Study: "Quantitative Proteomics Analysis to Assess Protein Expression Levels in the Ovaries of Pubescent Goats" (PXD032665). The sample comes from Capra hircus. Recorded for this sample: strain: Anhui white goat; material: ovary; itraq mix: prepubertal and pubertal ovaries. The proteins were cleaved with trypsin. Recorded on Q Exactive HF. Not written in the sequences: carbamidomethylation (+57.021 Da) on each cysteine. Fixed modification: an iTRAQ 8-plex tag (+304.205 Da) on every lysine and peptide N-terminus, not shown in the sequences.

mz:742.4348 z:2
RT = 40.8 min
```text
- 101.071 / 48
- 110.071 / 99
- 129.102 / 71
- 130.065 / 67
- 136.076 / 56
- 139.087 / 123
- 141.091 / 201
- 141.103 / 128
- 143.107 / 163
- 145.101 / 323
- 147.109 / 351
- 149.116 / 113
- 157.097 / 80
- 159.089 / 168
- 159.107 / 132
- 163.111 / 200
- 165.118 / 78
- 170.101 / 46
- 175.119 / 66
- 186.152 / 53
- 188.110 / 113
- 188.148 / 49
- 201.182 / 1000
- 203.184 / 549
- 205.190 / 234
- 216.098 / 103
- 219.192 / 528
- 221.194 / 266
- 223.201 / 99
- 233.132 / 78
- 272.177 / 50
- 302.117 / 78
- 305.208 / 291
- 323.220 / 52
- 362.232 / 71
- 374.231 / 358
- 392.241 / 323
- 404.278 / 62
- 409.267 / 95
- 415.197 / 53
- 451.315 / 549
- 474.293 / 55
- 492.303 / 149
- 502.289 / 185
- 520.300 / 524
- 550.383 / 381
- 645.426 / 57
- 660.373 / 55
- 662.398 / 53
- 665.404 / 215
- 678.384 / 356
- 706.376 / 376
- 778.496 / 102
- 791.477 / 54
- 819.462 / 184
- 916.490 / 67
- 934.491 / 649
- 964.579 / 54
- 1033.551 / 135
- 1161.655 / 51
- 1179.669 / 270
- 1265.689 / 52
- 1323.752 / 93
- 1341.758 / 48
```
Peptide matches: {"SQWLDVK": "99%"}
Modifications: only the fixed ones; Formula: C54[13C]14H110N16[15N]2O18; Mass error: -7.1 ppm; Share of listed intensity explained: 41%; Bond coverage: 6 of 6; Order taken from the database: none
Peak identities: 101.07 (imm(Q)); 159.09 (imm(W)); 305.21 (whole tag); 392.24 (b1); 415.20 (int. WLD); 451.32 (y1); 492.30 (a2); 502.29 (b2-H2O); 520.30 (b2); 550.38 (y2); 665.40 (y3); 678.38 (a3); 706.38 (b3); 778.50 (y4); 819.46 (b4); 916.49 (b5-H2O); 934.49 (b5); 964.58 (y5); 1033.55 (b6)